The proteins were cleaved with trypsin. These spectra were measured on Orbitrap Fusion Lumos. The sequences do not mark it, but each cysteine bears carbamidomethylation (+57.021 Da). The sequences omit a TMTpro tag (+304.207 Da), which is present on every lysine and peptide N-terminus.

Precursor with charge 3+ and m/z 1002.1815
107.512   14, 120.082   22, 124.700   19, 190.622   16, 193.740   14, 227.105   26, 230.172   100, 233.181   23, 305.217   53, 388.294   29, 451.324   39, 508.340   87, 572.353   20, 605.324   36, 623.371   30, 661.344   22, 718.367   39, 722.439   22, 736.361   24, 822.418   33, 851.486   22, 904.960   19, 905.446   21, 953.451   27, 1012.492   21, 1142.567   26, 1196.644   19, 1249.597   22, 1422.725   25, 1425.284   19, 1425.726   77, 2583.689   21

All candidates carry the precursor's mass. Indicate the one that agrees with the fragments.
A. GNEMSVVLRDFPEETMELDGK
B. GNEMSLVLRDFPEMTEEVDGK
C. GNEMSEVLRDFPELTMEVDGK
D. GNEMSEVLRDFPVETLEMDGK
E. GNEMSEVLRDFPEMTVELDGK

Choose C, GNEMSEVLRDFPELTMEVDGK.

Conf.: almost certain
Peak identities: {"imm. F": 120.082, "tag ion": 305.217, "y(1)": 451.324, "y(2)": 508.340, "b(3)": 605.324, "y(3)": 623.371, "b(10)²⁺": 718.367, "y(4)": 722.439, "b(4)": 736.361, "y(5)": 851.486, "b(13)²⁺": 904.960, "y(8)": 1196.644, "y(10)": 1422.725}